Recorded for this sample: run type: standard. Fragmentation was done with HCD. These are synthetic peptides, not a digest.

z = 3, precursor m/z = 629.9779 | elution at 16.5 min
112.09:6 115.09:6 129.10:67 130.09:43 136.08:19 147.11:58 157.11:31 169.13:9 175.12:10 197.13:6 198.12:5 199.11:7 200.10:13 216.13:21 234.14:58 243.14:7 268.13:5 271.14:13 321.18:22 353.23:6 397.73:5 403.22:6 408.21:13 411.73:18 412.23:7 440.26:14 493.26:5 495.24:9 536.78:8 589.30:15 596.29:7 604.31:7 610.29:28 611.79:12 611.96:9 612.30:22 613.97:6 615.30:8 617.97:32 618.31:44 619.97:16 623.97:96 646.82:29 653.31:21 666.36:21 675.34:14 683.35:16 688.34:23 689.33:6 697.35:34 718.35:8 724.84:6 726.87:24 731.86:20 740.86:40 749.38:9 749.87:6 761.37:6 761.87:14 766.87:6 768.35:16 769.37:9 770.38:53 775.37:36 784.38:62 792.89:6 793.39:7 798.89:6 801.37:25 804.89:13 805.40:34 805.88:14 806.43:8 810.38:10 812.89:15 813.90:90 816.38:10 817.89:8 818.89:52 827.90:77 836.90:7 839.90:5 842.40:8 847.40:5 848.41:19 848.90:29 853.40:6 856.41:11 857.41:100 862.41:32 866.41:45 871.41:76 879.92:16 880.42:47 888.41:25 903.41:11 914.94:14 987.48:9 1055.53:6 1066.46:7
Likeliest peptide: RPVSPERYSYGTSSSSK 99%
Formula: C80H126N24O29
Calculated mass: 1886.9123 Da
Mass error: -0.2 ppm
Assignments: 112.09 imm(R-NH3), 129.10 y_1-H2O, 130.09 y_1-NH3, 136.08 imm(Y), 147.11 y_1, 169.13 internal PV-CO, 197.13 internal PV, 216.13 y_2-H2O, 234.14 y_2, 321.18 y_3, 353.23 b_3, 403.22 b_7-NH3^2, 408.21 y_4, 411.73 b_7^2, 440.26 b_4, 493.26 b_8^2, 495.24 y_5, 536.78 b_9^2, 596.29 y_6, 611.79 y_11^2, 618.31 b_10^2, 623.97 parent-H2O^3, 646.82 b_11^2, 653.31 y_7, 666.36 b_6, 688.34 b_12-H2O^2, 697.35 b_12^2, 724.84 y_13^2, 731.86 b_13-H2O^2, 740.86 b_13^2, 768.35 y_14^2, 775.37 b_14-H2O^2, 784.38 b_14^2, 816.38 y_8, 817.89 y_15^2, 818.89 b_15-H2O^2, 827.90 b_15^2, 857.41 y_16-H2O^2, 862.41 b_16-H2O^2, 866.41 y_16^2, 871.41 b_16^2, 903.41 y_9, 1055.53 b_9-NH3, 1066.46 y_10